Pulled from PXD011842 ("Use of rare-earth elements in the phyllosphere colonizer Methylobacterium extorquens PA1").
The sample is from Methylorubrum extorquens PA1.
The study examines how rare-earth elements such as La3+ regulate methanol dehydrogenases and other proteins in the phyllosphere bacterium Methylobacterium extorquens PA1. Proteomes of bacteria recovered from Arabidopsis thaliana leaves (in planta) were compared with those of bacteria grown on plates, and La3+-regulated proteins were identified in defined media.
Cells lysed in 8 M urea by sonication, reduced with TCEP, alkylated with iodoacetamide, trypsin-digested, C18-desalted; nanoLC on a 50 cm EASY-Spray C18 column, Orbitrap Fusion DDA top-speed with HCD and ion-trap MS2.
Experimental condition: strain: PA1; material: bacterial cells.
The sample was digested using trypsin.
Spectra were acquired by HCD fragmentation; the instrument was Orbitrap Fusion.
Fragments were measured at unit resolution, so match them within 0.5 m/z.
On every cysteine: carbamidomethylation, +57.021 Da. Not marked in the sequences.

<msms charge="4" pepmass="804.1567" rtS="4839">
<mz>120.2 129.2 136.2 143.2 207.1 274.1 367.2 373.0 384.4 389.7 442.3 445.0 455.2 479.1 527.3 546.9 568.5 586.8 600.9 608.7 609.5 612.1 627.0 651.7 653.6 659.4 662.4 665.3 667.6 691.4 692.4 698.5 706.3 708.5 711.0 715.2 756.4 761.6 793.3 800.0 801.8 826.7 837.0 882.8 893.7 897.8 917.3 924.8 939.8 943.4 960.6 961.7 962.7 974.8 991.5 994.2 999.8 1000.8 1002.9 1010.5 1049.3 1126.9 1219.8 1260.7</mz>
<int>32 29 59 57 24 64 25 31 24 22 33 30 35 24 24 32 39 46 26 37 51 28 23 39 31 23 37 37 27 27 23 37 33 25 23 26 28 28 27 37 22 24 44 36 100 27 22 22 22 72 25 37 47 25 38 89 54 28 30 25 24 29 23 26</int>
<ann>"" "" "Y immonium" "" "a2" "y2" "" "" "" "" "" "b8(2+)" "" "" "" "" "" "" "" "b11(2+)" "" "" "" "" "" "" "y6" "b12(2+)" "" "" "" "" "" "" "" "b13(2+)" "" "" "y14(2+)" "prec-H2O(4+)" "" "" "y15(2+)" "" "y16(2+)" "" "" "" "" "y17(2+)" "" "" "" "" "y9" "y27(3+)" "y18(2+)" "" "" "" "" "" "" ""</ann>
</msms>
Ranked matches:
1. YAN[Deamidated]GRPVEVTQIVLSTQHLDESLDSADVR - tentative
2. YANGR[Deamidated]PVEVTQIVLSTQHLDESLDSADVR - doubtful